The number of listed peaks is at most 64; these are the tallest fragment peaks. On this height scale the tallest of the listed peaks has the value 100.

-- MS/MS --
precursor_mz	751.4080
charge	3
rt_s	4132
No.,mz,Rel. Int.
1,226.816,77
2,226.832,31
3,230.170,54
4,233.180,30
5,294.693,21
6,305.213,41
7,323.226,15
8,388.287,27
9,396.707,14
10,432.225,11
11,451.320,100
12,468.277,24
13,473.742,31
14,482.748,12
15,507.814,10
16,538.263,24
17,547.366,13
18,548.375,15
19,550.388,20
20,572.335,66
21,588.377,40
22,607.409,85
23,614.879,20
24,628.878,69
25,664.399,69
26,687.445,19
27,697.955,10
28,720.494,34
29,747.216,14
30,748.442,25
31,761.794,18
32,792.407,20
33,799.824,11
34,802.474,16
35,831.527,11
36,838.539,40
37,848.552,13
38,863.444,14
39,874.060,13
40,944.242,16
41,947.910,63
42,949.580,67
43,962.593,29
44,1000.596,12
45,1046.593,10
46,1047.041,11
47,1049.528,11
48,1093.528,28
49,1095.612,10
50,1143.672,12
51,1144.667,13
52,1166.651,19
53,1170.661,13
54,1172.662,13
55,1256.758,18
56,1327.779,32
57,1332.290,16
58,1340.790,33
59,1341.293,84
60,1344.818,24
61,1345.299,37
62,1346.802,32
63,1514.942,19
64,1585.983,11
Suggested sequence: [+304.2071]-TEEQATEIMLDVHK[+304.2071] 90%
Mods: a TMTpro tag on the N-terminus and a TMTpro tag on K14; Chemical formula: C85[13C]14H164N20[15N]4O32S; Calculated mass: 2251.2015 Da; Bond coverage: 8 of 13; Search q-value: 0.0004; Protein match: ATP-dependent Clp protease adapter protein ClpS (clpS, Q6MNG7); Location: 61-74; Measured neutral mass: 2251.202 Da
Assigned peaks:
451.320 → y1
305.213 → tag ion
588.377 → y2
1093.528 → b7
294.693 → y2++
792.407 → b4
687.445 → y3
802.474 → y4
863.444 → b5
1046.593 → y6

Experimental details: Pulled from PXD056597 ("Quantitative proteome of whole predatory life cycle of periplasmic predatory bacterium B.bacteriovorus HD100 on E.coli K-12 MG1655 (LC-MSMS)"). Sample organism: Bdellovibrio bacteriovorus HD100. Conditions of this sample: strain: HD100 and K-12 MG1655; material: cell pellet; genotype: wild type; medium: Ca/HEPES buffer. Protease: trypsin. The peptides were measured on Orbitrap Fusion Lumos.